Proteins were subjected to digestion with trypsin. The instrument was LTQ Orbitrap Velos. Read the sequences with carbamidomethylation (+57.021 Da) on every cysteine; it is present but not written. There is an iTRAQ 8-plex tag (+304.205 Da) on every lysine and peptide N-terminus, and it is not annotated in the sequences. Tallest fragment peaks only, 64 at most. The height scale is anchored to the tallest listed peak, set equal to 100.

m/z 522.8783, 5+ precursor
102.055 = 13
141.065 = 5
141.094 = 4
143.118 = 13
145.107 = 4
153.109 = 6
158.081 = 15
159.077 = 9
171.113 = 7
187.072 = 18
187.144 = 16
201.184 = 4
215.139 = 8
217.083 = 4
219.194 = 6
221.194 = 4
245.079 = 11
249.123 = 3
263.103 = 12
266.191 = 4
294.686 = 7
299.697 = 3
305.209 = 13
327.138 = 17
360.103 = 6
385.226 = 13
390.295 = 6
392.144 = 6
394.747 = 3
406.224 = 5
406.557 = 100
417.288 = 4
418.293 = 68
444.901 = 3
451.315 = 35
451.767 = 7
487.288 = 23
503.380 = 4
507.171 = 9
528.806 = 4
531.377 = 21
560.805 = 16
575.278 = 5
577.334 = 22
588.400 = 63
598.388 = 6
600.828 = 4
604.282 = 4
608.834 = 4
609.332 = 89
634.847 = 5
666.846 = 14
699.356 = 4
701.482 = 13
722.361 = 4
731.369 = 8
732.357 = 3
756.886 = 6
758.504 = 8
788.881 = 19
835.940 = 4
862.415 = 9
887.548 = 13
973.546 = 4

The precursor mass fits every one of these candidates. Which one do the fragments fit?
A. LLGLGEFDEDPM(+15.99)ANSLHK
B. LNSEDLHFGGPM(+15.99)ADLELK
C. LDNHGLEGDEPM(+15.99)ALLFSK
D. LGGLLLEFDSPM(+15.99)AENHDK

Result: A, LLGLGEFDEDPM(+15.99)ANSLHK.

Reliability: 99%
Fragment annotation: y1 (451.315), y4(2+) (394.747), y5(2+) (451.767), y6(2+) (487.288), y7(2+) (560.805), y8(2+) (609.332), y8(3+) (406.557), y9(2+) (666.846), y9(3+) (444.901), y10(2+) (731.369), y11(2+) (788.881), y12(2+) (862.415), y12(3+) (575.278), b1 (418.293), b2 (531.377), b3 (588.400), b4 (701.482), b5 (758.504), b6 (887.548), y7-64(2+) (528.806), y8-64(2+) (577.334), y9-64(2+) (634.847), y10-18(2+) (722.361), a1 (390.295), a2 (503.380), internal-LG-28 (143.118), internal-GE-28 (159.077), internal-LG (171.113), internal-GE (187.072), internal-FD (263.103), internal-DED (360.103), internal-EFD (392.144), internal-FDED (507.171), Imm-E (102.055), cleaved tag (305.209)